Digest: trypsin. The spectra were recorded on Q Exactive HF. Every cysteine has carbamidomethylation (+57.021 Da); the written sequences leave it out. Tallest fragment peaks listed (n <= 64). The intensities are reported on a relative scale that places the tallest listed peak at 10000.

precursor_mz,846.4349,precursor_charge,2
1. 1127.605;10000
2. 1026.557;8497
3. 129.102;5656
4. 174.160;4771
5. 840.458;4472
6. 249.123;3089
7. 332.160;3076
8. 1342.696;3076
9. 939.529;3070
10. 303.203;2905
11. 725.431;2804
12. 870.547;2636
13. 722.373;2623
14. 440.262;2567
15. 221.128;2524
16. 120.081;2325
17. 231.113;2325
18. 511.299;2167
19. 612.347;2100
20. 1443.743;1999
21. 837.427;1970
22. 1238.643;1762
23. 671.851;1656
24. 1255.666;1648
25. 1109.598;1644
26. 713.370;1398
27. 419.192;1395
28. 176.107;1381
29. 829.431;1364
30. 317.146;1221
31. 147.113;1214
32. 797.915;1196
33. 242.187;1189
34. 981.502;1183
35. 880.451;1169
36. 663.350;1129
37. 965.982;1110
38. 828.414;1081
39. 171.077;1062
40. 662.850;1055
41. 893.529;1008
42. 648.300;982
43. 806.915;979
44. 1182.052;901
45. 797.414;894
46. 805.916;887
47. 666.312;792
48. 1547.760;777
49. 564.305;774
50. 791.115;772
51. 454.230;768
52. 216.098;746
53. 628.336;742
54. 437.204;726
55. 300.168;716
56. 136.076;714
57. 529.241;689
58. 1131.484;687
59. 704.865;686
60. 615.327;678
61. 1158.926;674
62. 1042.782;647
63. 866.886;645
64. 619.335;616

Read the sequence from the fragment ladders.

For precursor m/z 846.4349 and charge 2+: neutral mass 1690.855 Da.

The y-ion series, read from the C-terminus, with a start of 19.018 (water plus a proton):
y1 147.113: +128.095 = K
y? 303.203: +156.090 = a gap consistent with R, or G + V
y? 440.262: +137.059 = H
y? 511.299: +71.037 = A
y? 612.347: +101.048 = T
y? 725.431: +113.084 = L/I
y? 840.458: +115.027 = D
y? 939.529: +99.071 = V
y? 1026.557: +87.028 = S
y? 1127.605: +101.048 = T
y? 1255.666: +128.061 = Q
y? 1342.696: +87.030 = S
y? 1443.743: +101.047 = T
Beyond the last y ion, up to the whole peptide (MH+): 248.12 = a gap consistent with F + T

b series, N-terminal end first, starting from the mass of a proton (1.007):
b2 249.123: +248.116 = a gap consistent with F + T
b4 437.204: +188.081 = a gap consistent with G + M, or S + T
b6 666.312: +229.108 = a gap consistent with Q + T

Partial sequence: [248.116]TSQTSVDLTAH[156.090]K. I and L are not distinguished.

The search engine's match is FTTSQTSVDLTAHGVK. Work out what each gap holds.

248.116 Da is FT, whose residues add up to 248.116.
156.090 Da is GV, whose residues add up to 156.090.
Its calculated mass is 1690.853 Da, and the precursor gives 1690.855.

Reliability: 99%
Explained peaks: 120.081 is imm F | 129.102 is y1-H2O | 147.113 is y1 | 216.098 is int. SQ | 221.128 is a2 | 231.113 is b2-H2O | 249.123 is b2 | 303.203 is y3 | 317.146 is int. TSQ | 332.160 is b3-H2O | 419.192 is b4-H2O | 437.204 is b4 | 440.262 is y4 | 511.299 is y5 | 564.305 is y11^2+ | 612.347 is y6 | 619.335 is y12-H2O^2+ | 628.336 is y12^2+ | 648.300 is b6-H2O | 662.850 is y13-H2O^2+ | 663.350 is y13-H2O^2+ 13C | 666.312 is b6 | 671.851 is y13^2+ | 713.370 is y14-H2O^2+ | 722.373 is y14^2+ | 725.431 is y7 | 837.427 is precursor-H2O^2+ | 840.458 is y8 | 939.529 is y9 | 1026.557 is y10 | 1109.598 is y11-H2O | 1127.605 is y11 | 1238.643 is y12-NH3 | 1255.666 is y12 | 1342.696 is y13 | 1443.743 is y14